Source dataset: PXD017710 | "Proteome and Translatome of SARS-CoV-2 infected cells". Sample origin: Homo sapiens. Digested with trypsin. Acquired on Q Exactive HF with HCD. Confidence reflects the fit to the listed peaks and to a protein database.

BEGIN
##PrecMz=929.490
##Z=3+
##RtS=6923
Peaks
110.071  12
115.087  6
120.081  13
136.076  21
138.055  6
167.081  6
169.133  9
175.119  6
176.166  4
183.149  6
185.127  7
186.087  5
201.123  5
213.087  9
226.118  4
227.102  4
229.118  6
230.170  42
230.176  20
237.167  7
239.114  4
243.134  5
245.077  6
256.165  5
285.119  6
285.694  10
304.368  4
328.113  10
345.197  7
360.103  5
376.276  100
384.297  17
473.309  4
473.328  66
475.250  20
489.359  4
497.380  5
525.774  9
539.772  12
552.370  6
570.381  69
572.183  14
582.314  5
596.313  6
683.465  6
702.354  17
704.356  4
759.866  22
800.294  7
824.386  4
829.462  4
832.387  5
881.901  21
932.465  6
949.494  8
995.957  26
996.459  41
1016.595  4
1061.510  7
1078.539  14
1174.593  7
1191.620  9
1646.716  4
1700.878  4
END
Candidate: [TMT6plex]-DGYRLDEIPDDEDLDLIPPK[TMT6plex]
Conf.: almost certain
Modifications: a TMT 6/10/11-plex tag on the N-terminus and a TMT 6/10/11-plex tag on K20 | Formula: C118[13C]8H198N26[15N]2O42 | Explained intensity: 76% | Cleavages seen: 13 of 19 | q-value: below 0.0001 | Source protein: Protein FAM219A (FAM219A, Q8IW50) | Neutral mass: 2785.448 Da
Annotation:
136.076 → imm. Y
201.123 → int. LD-28
213.087 → int. PD
229.118 → int. LD
230.170 → cleaved tag
237.167 → y2^2+
243.134 → int. EI
245.077 → int. DE
285.694 → y3^2+
328.113 → int. PDD
345.197 → b1
360.103 → int. DDE
376.276 → y1
473.328 → y2
475.250 → b6^2+
539.772 → b7^2+
552.370 → y3-18
570.381 → y3
572.183 → int. PDDED
596.313 → b8^2+
683.465 → y4
702.354 → b10^2+
704.356 → b4-17
759.866 → b11^2+
824.386 → b12^2+
881.901 → b13^2+
932.465 → b6-17
949.494 → b6
995.957 → b15^2+
996.459 → b15^2+ isotope
1061.510 → b7-17
1078.539 → b7
1174.593 → b8-17
1191.620 → b8